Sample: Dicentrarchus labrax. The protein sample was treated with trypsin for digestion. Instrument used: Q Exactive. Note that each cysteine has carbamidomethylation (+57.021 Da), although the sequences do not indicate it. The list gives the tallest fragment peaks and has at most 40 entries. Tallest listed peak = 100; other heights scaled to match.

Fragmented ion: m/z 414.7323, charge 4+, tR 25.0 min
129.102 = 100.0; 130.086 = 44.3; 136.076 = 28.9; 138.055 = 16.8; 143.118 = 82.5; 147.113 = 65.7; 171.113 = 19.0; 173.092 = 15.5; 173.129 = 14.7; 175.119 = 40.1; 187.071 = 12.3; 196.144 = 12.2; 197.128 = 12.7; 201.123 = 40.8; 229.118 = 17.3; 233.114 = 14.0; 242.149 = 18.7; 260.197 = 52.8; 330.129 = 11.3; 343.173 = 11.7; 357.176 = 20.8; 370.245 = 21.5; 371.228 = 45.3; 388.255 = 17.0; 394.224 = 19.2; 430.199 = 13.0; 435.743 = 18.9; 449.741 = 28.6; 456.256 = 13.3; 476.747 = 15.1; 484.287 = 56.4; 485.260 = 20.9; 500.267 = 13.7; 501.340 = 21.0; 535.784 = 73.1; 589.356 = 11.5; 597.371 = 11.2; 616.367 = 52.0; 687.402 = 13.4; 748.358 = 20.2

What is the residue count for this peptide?
Length: 14 residues.

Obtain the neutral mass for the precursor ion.
Mass (neutral) 1654.900 Da, computed as (m/z − 1.00728) × 4.

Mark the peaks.
147.11 (y1 +K), 260.20 (y2 +L), 388.26 (y3 +Q), 501.34 (y4 +L), 616.37 (y5 +D), 687.40 (y6 +A), 449.74 (b7++), 485.26 (b8++ +A), 129.10 (y1-H2O), 130.09 (y1-NH3), 370.25 (y3-H2O), 371.23 (y3-NH3), 476.75 (b8-NH3++), 357.18 (internal DLQ)

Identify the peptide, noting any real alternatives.
LKDREQQAADLQLK
Confidence in the match: 0.99
Competing matches: none in contention

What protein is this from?
Early endosome antigen 1 (eea1, A0A8C4NWS6), residues 437 to 450.

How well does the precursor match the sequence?
We calculate m/z 414.7323, so the error is -0.1 ppm.

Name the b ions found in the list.
b7 and b8.

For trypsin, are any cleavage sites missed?
Missed after K2 and R4; count 2.